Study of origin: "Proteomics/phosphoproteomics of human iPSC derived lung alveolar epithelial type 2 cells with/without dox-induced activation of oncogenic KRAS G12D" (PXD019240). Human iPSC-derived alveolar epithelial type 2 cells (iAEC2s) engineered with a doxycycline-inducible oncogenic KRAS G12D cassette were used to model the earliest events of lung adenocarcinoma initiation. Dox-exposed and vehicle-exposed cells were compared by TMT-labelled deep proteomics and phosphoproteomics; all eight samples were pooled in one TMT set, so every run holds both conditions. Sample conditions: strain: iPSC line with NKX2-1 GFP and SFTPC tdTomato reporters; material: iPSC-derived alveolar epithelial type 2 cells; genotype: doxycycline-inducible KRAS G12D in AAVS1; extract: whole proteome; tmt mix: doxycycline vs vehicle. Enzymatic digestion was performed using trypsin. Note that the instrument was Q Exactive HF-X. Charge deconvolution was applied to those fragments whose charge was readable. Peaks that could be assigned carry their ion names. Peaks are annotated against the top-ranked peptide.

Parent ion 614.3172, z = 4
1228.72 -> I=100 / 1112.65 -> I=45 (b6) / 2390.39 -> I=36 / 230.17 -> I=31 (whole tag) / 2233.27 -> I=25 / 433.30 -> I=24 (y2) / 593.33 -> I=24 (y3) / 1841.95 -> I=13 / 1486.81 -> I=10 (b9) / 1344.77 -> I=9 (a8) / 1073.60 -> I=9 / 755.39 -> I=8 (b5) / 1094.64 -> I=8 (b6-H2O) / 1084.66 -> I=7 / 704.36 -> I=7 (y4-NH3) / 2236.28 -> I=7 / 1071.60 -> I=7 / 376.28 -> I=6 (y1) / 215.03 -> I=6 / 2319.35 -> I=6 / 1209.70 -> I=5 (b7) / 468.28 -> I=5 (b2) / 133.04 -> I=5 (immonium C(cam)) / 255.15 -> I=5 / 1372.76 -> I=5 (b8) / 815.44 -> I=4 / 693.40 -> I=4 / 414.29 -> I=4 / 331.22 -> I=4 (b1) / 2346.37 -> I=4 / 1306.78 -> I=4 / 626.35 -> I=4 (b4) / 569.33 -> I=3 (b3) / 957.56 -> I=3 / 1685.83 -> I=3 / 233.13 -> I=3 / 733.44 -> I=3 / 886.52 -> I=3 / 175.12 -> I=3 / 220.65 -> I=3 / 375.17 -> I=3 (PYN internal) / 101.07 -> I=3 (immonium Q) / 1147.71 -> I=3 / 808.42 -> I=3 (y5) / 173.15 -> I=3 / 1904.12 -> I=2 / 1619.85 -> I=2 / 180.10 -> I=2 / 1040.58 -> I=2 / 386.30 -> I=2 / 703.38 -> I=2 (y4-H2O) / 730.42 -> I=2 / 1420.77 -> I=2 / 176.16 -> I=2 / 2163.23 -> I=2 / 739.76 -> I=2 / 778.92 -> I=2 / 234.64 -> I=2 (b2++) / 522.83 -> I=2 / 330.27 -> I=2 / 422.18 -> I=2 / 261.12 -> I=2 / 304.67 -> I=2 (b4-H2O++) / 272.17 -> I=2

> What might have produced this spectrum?
(tmt)-THTGEK(tmt)PYNC(cam)SQC(cam)GK(tmt)
Chance of being right: 0.99

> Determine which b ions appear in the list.
b1, b2, b3, b4, b5, b6, b7, b8 and b9.